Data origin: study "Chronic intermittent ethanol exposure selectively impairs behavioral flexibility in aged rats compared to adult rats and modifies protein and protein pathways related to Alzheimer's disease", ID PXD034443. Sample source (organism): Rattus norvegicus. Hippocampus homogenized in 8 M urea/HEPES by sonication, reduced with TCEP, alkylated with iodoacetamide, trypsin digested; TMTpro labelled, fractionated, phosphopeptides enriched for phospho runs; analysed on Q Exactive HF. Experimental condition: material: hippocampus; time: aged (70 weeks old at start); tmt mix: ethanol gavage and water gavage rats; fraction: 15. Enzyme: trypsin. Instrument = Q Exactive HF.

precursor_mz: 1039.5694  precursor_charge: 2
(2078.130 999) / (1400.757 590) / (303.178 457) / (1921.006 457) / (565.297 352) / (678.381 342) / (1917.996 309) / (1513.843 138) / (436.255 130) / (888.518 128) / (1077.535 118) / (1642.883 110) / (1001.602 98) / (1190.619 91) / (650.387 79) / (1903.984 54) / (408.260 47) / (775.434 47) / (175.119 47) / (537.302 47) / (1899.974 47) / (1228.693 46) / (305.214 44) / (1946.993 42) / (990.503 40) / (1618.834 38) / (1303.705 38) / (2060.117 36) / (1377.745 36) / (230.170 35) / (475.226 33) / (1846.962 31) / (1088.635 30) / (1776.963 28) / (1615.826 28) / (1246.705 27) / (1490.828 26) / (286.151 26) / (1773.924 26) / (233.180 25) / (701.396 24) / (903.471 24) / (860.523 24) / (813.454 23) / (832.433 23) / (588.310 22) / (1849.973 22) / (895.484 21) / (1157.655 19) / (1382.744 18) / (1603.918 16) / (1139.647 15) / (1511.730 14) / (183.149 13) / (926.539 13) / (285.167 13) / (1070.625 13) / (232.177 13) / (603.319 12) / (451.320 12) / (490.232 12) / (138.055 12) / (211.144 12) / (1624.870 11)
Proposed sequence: (tmtpro)-MELPIISSAMLIGDQR, 99%
Modified residues: a TMTpro tag on the N-terminus
Elemental formula: C84[13C]7H157N21[15N]2O27S2
Calculated monoisotopic mass: 2077.1236 Da
Error: +0.3 ppm
Intensity explained: 77%
Bonds covered: 14 of 15
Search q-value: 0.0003
Protein: Long-chain-fatty-acid--CoA ligase ACSBG1 (Acsbg1, Q924N5)
Protein positions: 586-601
Species: Rattus norvegicus
Interpreted peaks:
175.119 → y1
183.149 → internal LP-CO
211.144 → internal LP
285.167 → y2-H2O
286.151 → y2-NH3
303.178 → y2
305.214 → whole tag
408.260 → a1
436.255 → b1
475.226 → y4
537.302 → a2
565.297 → b2
588.310 → y5
650.387 → a3
678.381 → b3
701.396 → y6
775.434 → b4
832.433 → y7
860.523 → a5
888.518 → b5
903.471 → y8
990.503 → y9
1001.602 → b6
1070.625 → b7-H2O
1077.535 → y10
1088.635 → b7
1157.655 → b8-H2O
1190.619 → y11
1228.693 → b9-H2O
1246.705 → b9
1303.705 → y12
1377.745 → b10
1382.744 → y13-H2O
1400.757 → y13
1490.828 → b11
1513.843 → y14
1603.918 → b12
1624.870 → y15-H2O
1642.883 → y15
2078.130 → p